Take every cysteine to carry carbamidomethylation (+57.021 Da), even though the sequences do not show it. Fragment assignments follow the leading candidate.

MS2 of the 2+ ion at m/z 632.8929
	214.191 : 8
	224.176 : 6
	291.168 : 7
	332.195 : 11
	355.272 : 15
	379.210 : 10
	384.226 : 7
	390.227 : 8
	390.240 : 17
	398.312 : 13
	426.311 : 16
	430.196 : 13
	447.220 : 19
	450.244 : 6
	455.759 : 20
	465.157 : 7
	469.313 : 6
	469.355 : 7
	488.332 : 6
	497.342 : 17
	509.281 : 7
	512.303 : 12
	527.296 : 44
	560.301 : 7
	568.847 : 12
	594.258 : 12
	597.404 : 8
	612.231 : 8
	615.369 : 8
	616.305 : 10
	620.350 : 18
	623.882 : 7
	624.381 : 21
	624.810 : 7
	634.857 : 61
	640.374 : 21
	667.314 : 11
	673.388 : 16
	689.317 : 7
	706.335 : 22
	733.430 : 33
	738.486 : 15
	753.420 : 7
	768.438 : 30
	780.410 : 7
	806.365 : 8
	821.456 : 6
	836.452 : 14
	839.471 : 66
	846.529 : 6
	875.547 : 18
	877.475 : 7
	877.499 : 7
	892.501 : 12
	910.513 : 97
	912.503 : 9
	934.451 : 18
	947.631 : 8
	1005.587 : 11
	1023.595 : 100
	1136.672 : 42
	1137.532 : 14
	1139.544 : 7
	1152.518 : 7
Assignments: {"1023.595": "y10", "910.513": "y9", "839.471": "y8", "527.296": "y5", "1136.672": "y11", "768.438": "y7", "624.381": "precursor-NH3^2", "640.374": "y6", "455.759": "y9^2", "875.547": "b8", "390.240": "y4", "497.342": "b5", "426.311": "b4", "355.272": "b3", "738.486": "b7", "398.312": "a4", "512.303": "y10^2", "568.847": "y11^2", "892.501": "y9-H2O", "1005.587": "y10-H2O", "379.210": "int QLH", "214.191": "a2", "384.226": "int LAAQ", "623.882": "precursor-H2O^2", "291.168": "y3", "509.281": "y5-H2O", "224.176": "b2-H2O", "821.456": "y8-H2O", "450.244": "int AQLH"}
Possible sequences:
1. KILAAQLHVGSK: high, 99%
PTMs: none
Matched intensity: 61%
Neutral mass: 1263.771 Da

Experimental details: Origin (species): Adineta vaga. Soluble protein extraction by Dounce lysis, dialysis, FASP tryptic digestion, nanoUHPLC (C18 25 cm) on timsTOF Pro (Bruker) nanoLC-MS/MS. Recorded for this sample: material: whole animal soluble protein extract. Peptides were generated by digestion with trypsin. Acquired on timsTOF Pro.